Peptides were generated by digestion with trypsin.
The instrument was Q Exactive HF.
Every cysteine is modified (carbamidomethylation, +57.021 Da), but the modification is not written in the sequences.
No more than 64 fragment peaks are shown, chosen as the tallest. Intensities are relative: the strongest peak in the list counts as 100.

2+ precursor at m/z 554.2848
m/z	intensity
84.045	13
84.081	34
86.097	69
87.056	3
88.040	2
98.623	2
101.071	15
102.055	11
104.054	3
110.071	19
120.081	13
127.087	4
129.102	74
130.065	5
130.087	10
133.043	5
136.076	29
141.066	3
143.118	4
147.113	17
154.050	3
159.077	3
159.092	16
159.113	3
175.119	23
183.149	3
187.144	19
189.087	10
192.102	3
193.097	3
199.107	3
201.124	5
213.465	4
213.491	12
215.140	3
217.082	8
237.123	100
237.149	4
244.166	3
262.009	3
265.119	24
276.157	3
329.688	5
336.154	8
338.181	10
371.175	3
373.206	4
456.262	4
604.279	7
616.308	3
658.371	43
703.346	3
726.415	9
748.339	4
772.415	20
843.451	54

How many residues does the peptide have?
It has 9 residues.

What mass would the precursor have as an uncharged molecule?
By the relation M = (m/z − 1.00728) × 2, M is 1106.555 Da.

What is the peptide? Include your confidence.
TYANPCILR, probability 0.95

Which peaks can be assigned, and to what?
86.097 [immonium L/I] | 87.056 [immonium N] | 133.043 [immonium C(cam)] | 136.076 [immonium Y] | 175.119 [y1] | 237.123 [a2] | 265.119 [b2] | 329.688 [y5(2+)] | 336.154 [b3] | 371.175 [int PCI] | 658.371 [y5] | 772.415 [y6] | 843.451 [y7]

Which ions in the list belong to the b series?
b2 and b3.

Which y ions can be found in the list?
y1, y5, y6 and y7.

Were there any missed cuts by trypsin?
Missed sites: 0.

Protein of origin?
Kazal-like domain-containing protein (DPMN_037644, A0A9D4MDT3), residues 41 to 49.